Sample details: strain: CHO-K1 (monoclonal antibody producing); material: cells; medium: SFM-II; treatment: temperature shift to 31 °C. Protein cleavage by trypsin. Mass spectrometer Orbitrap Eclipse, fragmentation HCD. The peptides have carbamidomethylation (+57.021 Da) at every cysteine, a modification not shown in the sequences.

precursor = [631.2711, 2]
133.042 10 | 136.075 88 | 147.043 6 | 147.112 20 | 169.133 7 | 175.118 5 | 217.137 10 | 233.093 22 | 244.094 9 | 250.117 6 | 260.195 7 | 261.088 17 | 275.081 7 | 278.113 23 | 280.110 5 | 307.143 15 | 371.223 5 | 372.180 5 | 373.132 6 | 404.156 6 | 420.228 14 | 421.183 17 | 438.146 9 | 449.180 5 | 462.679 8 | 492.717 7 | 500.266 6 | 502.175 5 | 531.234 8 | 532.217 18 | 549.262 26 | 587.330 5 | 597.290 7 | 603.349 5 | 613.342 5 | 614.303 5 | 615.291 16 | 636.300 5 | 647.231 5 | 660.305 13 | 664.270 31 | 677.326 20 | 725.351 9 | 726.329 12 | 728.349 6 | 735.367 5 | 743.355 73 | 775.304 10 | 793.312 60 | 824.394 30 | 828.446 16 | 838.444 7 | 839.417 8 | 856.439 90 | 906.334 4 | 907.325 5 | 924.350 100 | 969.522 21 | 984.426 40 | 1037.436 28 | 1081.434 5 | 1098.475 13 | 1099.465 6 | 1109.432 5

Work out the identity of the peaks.
147.112: y(1) +K; 260.195: y(2) +L; 420.228: y(3) +C; 549.262: y(4) +E; 677.326: y(5) +Q; 824.394: y(6) +F; 984.426: y(7) +C; 492.717: y(7)^2+; 1098.475: y(8) +N; 278.113: b(2) +YN; 438.146: b(3) +C; 660.305: y(5)-17; 1081.434: y(8)-17; 261.088: b(2)-17; 250.117: a(2); 133.042: imm(C(cam)); 136.075: imm(Y)

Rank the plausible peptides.
YNCFQECLK - 99%
Likely co-fragmented peptide: KLEEDQIIMEDQNCK (3+), giving 307.143: y(2); 421.183: y(3); 664.270: y(5); 743.355: b(6); 793.312: y(6); 856.439: b(7); 924.350: y(7); 969.522: b(8); 1037.436: y(8)